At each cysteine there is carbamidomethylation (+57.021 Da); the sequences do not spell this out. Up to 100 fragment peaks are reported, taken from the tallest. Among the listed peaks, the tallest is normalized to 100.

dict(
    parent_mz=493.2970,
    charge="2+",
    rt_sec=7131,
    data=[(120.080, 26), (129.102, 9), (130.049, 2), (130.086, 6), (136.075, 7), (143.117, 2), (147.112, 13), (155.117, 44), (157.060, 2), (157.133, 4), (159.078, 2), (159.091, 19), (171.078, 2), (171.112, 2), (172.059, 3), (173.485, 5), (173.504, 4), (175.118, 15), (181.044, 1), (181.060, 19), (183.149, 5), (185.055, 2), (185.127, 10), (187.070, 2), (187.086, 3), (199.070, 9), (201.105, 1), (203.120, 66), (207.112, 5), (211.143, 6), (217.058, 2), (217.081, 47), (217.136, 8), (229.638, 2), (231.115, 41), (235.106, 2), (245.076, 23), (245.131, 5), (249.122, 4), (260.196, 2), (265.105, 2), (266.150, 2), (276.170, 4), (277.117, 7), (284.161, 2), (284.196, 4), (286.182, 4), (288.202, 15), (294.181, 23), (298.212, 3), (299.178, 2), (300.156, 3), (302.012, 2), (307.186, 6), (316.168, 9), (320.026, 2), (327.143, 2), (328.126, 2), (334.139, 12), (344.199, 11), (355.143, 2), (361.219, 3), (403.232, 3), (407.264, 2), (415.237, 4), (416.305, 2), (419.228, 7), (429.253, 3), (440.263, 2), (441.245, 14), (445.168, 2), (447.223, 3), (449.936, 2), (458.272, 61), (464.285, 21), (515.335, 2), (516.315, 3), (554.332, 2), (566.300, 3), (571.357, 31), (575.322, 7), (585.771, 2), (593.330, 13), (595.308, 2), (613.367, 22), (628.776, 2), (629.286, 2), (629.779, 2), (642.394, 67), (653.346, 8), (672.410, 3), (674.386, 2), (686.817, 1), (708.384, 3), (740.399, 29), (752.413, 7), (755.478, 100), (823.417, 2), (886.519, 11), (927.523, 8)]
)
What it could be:
1. VMLALPSVR (confidence 0.99)
Mods: none
Theoretical neutral mass: 984.5790 Da
Intensity explained: 48%
Backbone bonds with an ion: 7 of 8
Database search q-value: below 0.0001
Precursor neutral mass: 984.579 Da
Order not fixed by the main ion series: S7-V8
Fragment assignments:
y(7): 755.478
y(6): 642.394
a(2): 203.120
y(4): 458.272
b(2): 231.115
y(5): 571.357
y(1): 175.118
y(4)-NH3: 441.245
b(3): 344.199
y(8): 886.519
int. LA: 185.127
int. MLA: 316.168
int. ML-CO: 217.136
int. LP: 211.143
int. ML: 245.131
int. LP-CO: 183.149
y(5)^2+: 286.182
int. LA-CO: 157.133
b(4): 415.237
int. MLAL: 429.253
int. LAL: 298.212
y(3): 361.219
y(4)^2+: 229.638
int. PSV: 284.161
int. PSV-H2O: 266.150
y(5)-NH3: 554.332
y(4)-H2O: 440.263

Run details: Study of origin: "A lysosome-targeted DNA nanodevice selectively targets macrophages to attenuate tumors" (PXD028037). The sample analysed here came from Mus musculus. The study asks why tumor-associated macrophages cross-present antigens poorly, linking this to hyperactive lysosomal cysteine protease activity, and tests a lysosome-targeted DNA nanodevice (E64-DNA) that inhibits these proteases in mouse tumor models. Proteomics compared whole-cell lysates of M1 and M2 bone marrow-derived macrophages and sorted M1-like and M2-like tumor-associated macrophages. Peptides were produced with trypsin as the protease. For these measurements the instrument was Orbitrap Fusion Lumos and fragmentation was done by HCD.